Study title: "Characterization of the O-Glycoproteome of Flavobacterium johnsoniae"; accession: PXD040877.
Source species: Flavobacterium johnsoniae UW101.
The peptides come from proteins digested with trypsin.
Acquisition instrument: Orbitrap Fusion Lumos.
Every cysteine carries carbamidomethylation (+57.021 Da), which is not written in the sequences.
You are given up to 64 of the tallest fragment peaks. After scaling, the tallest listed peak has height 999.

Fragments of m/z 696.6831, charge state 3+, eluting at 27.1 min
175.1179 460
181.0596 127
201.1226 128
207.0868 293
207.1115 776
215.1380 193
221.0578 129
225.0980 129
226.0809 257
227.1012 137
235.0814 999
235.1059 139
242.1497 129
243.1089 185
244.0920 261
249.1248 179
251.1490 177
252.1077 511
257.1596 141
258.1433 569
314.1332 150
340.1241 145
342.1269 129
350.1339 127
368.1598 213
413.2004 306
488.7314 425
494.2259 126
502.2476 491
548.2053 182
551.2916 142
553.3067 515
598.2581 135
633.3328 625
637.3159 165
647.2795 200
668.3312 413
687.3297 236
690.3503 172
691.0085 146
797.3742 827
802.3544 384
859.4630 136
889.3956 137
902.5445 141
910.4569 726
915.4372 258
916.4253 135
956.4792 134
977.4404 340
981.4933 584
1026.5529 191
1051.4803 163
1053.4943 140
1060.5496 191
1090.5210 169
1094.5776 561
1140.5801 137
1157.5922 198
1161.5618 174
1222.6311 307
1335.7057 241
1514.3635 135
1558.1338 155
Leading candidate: QNNSTAHLQLAIEDSYKR (confident, 99%)
Calculated monoisotopic mass: 2087.0396 Da; Precursor mass error: -5.8 ppm; Intensity explained: 38%; Bonds covered: 9 of 17; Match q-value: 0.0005; Residues whose order the peaks leave open: Q1-N2, N3-L8, S15-K17
Identified fragments:
y6 797.3742
y7 910.4569
y8 981.4933
y9 1094.5776
y4 553.3067
y1 175.1179
b9-H2O++ 488.7314
y5 668.3312
b9-NH3 977.4404
y10 1222.6311
b2-NH3 226.0809
b7-H2O++ 368.1598
b2 243.1089
b11-NH3 1161.5618
b10-NH3 1090.5210
prec-NH3+++ 691.0085
b3-NH3 340.1241
b6-H2O 598.2581
b2-H2O 225.0980